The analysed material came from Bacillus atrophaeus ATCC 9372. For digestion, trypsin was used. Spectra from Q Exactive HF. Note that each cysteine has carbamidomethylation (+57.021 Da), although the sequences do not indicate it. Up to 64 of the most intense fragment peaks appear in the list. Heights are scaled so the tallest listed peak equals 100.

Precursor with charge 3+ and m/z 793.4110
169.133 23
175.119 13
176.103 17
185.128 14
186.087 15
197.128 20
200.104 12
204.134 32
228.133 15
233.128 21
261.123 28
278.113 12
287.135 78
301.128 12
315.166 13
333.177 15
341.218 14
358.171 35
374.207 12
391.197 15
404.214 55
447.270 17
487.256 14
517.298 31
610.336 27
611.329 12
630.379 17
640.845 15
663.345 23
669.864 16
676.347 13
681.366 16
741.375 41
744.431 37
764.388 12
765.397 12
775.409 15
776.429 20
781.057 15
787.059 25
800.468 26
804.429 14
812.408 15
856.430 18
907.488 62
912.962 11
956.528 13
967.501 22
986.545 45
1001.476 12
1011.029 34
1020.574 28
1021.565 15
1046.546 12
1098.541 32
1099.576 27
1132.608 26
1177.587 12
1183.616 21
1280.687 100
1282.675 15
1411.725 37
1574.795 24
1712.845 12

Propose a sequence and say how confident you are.
TGQAPVIHYMPYLYNLIAEGK
Estimated probability: 99%
Close rivals: none close

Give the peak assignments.
  204.134 y2
  333.177 y3
  404.214 y4
  517.298 y5
  630.379 y6
  744.431 y7
  907.488 y8
  1020.574 y9
  1183.616 y10
  1280.687 y11
  640.845 y11(2+)
  1411.725 y12
  1574.795 y13
  856.430 y14(2+)
  912.962 y15(2+)
  1011.029 y17(2+)
  1046.546 y18(2+)
  287.135 b3
  358.171 b4
  804.429 b8
  967.501 b9
  1098.541 b10
  315.166 y3-H2O
  1177.587 b11-H2O
  169.133 int. PV-CO
  185.128 int. IA
  186.087 int. GQ
  197.128 int. PV
  200.104 int. QA
  228.133 int. NL
  233.128 int. PY-CO
  261.123 int. PY
  278.113 int. YN
  301.128 int. HY
  341.218 int. NLI
  374.207 int. PYL
  391.197 int. LYN
  447.270 int. PVIH
  610.336 int. PVIHY
  741.375 int. PVIHYM

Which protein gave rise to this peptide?
Probable NAD alcohol dehydrogenase (BATR1942_01965, A0ABN3Z5W8), residues 321 to 341.

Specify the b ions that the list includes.
b3, b4, b8, b9 and b10.

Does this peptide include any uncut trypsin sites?
Missed sites: 0.

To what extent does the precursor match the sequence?
m/z (calc) = 793.4120; error = -1.2 ppm.